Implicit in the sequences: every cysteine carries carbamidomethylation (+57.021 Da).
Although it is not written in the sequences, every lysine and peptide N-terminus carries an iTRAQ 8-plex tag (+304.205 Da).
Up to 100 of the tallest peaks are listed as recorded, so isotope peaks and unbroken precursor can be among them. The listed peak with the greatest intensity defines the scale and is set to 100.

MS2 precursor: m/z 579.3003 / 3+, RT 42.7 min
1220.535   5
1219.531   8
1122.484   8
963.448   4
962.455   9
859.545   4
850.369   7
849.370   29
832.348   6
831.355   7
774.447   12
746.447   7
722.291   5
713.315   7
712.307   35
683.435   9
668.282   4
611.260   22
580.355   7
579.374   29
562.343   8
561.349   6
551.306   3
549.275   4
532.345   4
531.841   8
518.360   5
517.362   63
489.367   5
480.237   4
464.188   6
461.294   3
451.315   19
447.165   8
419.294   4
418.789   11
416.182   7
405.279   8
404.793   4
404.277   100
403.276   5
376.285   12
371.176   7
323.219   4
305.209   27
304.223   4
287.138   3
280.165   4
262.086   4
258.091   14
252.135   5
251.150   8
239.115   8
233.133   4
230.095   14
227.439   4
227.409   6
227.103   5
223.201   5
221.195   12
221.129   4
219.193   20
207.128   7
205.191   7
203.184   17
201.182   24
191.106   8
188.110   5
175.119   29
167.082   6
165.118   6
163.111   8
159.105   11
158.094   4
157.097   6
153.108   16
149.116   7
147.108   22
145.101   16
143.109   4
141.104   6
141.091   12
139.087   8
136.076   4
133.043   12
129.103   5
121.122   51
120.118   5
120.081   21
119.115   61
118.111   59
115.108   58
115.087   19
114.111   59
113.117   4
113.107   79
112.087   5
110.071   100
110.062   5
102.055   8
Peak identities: y1 at 175.12 | y3 at 464.19 | y4 at 611.26 | y5 at 712.31 | y6 at 849.37 | y7 at 962.46 | y8 at 1122.48 | y9 at 1219.53 | b1 at 404.28 | b2 at 517.36 | b4 at 774.45 | y1-NH3 at 158.09 | y2-NH3 at 287.14 | y3-NH3 at 447.17 | y6-H2O at 831.36 | y6-NH3 at 832.35 | y6-H2O(2+) at 416.18 | a1 at 376.29 | a2 at 489.37 | int PC-CO at 230.10 | int HT at 239.12 | int LH at 251.15 | int PC at 258.09 | int LPC at 371.18 | E immonium at 102.06 | H immonium at 110.07 | R-NH3 immonium at 112.09 | C(cam) immonium at 133.04 | tag reporter at 113.11 | tag reporter at 113.12 | tag reporter at 114.11 | tag reporter at 115.11 | tag reporter at 118.11 | tag reporter at 119.12 | tag reporter at 120.12 | tag reporter at 121.12 | b1+i at 405.28 | b2+i at 518.36 | y5+i at 713.32 | y6+i at 850.37 | y9+i at 1220.54
Possible identities: {"VLPCLHTFCER": "confident"}
Error: -3.5 ppm; Intensity explained: 65%; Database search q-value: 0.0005

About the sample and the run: The sample material stems from Capra hircus. Sample details: strain: Anhui white goat; material: ovary; itraq mix: prepubertal and pubertal ovaries. The digesting enzyme was trypsin. The peptides were measured on Q Exactive HF.